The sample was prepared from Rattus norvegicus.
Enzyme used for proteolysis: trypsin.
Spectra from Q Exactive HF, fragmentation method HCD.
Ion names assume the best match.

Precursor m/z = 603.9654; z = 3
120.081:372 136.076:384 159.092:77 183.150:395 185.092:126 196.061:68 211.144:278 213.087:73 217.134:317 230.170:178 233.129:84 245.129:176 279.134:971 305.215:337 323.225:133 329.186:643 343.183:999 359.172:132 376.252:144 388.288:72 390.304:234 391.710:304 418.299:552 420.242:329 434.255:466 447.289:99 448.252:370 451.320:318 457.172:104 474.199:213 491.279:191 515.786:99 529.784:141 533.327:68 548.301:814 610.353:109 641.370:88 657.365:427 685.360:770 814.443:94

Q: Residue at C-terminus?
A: Tyrosine, Y.

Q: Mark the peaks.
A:
y2	279.13
b1	420.24
b2	491.28
b3	548.30
b4	685.36
b4 2+	343.18
b5 2+	391.71
b6 2+	448.25
b7 2+	529.78
a4	657.37
int. PL-CO	183.15
int. DP-CO	185.09
int. PL	211.14
int. DP	213.09
int. PF-CO	217.13
int. PF	245.13
int. PFN	359.17
int. PFND	474.20
imm. F	120.08
imm. Y	136.08
whole tag	305.22

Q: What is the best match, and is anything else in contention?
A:
1. (tmtpro)-DAGHPLYPFNDPY, probability 0.99

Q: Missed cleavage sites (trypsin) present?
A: No.